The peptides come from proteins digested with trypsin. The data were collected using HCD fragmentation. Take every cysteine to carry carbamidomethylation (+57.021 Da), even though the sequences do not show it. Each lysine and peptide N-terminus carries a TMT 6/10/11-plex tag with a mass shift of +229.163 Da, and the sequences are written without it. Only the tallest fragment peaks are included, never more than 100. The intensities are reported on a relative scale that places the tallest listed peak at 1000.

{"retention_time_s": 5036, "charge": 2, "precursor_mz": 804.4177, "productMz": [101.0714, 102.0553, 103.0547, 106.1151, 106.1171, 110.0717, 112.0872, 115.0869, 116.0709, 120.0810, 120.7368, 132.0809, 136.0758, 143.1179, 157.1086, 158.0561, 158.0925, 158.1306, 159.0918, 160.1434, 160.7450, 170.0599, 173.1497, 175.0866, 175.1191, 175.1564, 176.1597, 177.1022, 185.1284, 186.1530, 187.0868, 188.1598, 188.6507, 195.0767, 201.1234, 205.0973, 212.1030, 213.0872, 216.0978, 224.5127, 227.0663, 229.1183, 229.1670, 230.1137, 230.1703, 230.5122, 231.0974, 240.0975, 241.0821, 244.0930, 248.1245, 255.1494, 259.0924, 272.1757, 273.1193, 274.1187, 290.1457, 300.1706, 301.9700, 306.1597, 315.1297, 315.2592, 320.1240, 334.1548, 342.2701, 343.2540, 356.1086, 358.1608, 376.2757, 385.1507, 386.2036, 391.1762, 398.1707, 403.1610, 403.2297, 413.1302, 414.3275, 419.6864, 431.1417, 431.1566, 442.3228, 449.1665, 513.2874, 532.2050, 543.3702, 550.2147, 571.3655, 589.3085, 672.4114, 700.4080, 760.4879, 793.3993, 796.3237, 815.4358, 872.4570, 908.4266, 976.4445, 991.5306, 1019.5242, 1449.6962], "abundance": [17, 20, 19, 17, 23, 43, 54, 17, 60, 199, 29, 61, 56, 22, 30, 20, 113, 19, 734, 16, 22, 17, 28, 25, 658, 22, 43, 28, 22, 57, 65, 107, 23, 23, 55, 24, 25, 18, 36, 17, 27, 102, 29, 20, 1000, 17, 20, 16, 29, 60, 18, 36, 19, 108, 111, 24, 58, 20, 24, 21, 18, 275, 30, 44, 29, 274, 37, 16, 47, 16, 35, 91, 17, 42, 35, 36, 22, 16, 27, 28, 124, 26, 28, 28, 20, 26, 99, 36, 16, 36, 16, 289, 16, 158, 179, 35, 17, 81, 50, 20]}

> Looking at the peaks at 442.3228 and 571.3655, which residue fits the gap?
The step is 129.0427; glutamate (E) has residue mass 129.0426 and matches it.

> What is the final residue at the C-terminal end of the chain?
R (arginine).

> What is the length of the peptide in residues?
11 residues in total.

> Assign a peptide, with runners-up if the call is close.
IVEEDGFWIDR (confidence 99%)

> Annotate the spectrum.
175.1191,y(1)
290.1457,y(2)
403.2297,y(3)
589.3085,y(4)
793.3993,y(6)
908.4266,y(7)
343.2540,b(1)
442.3228,b(2)
571.3655,b(3)
700.4080,b(4)
815.4358,b(5)
872.4570,b(6)
1019.5242,b(7)
157.1086,y(1)-H2O
158.0925,y(1)-NH3
273.1193,y(2)-NH3
386.2036,y(3)-NH3
315.2592,a(1)
414.3275,a(2)
543.3702,a(3)
672.4114,a(4)
991.5306,a(7)
177.1022,internal GF-CO
201.1234,internal VE-CO
205.0973,internal GF
229.1183,internal VE
231.0974,internal EE-CO
241.0821,internal EE-H2O
259.0924,internal EE
272.1757,internal WI-CO
300.1706,internal WI
306.1597,internal FW-CO
320.1240,internal DGF
334.1548,internal FW
358.1608,internal VEE
391.1762,internal GFW
431.1417,internal EEDG
449.1665,internal EDGF
102.0553,Imm-E
112.0872,Imm-R-NH3
120.0810,Imm-F
159.0918,Imm-W
230.1703,whole tag

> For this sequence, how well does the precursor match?
The calculated value is m/z 804.4170, and the resulting error is +0.9 ppm.